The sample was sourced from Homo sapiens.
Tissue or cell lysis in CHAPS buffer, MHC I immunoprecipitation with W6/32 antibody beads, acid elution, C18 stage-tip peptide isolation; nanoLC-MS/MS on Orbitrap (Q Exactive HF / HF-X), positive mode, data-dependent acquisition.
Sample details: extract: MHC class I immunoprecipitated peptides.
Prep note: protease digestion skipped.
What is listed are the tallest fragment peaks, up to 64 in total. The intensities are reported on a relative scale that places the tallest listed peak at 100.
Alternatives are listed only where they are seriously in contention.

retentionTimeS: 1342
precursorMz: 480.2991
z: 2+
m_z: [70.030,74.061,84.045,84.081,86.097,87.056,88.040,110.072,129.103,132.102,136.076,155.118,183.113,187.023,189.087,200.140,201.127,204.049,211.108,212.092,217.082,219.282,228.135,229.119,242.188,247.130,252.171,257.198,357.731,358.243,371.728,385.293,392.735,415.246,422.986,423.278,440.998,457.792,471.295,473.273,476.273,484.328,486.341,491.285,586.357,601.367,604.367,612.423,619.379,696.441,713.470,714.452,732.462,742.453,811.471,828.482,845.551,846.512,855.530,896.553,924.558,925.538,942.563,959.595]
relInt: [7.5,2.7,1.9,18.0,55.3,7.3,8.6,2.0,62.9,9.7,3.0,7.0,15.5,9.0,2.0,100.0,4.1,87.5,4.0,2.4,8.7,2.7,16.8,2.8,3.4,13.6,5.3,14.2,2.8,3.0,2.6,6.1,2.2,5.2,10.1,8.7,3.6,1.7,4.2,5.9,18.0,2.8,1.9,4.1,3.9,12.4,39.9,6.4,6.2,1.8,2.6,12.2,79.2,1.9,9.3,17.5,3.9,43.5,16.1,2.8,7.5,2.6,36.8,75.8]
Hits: {"NLKKKTDL": "99%"}
PTMs: none | Molecular formula: C42H78N12O13 | Calculated mass: 958.5811 Da | Error: +2.6 ppm | From protein: Abnormal spindle-like microcephaly-associated protein (ASPM, Q8IZT6) | Residues: 635-642 | Species: Homo sapiens | Observed mass: 958.584 Da | Order not fixed by the main ion series: none
Fragment annotation:
* 74.061 = imm(T)
* 84.081 = imm(K-NH3)
* 86.097 = imm(L/I)
* 87.056 = a1
* 88.040 = imm(D)
* 132.102 = y1
* 189.087 = int(TD-CO)
* 200.140 = a2
* 211.108 = b2-NH3
* 217.082 = int(TD)
* 228.135 = b2
* 229.119 = y2-H2O
* 242.188 = int(LK)
* 247.130 = y2
* 257.198 = int(KK)
* 357.731 = y6-H2O^2+
* 385.293 = int(KKK)
* 423.278 = y7^2+
* 471.295 = precursor-H2O^2+
* 473.273 = int(KKTD)
* 476.273 = y4
* 484.328 = b4
* 486.341 = int(KKKT)
* 586.357 = y5-H2O
* 604.367 = y5
* 612.423 = b5
* 696.441 = b6-NH3
* 713.470 = b6
* 714.452 = y6-H2O
* 732.462 = y6
* 811.471 = b7-NH3
* 845.551 = y7
* 959.595 = precursor